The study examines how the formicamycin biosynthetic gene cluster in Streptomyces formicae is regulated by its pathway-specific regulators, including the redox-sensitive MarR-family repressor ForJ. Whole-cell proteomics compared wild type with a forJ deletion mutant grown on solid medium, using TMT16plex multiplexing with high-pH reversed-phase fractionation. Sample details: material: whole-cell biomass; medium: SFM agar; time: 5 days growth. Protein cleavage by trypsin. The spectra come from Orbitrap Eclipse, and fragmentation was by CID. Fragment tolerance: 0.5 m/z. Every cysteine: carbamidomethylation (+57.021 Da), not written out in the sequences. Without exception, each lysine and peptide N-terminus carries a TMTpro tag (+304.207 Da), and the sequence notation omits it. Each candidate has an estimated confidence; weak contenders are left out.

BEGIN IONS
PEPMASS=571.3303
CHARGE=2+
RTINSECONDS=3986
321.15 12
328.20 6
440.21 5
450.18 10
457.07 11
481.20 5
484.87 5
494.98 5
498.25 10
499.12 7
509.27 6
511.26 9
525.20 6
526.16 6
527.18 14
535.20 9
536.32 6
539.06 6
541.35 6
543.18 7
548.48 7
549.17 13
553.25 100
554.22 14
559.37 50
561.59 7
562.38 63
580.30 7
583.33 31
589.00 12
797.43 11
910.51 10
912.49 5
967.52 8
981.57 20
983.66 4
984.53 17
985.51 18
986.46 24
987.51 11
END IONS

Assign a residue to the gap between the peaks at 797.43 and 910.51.
Gap: 113.08 | Match: leucine or isoleucine (L/I) | Residue mass: 113.08

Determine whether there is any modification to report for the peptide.
Modifications to report: none.

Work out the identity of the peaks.
559.37: y5, 583.33: b2, 797.43: b4, 910.51: b5, 967.52: b6, 328.20: y3-NH3, 541.35: y5-H2O, 562.38: p-H2O++

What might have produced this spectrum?
YDTILGR [confident, 98%]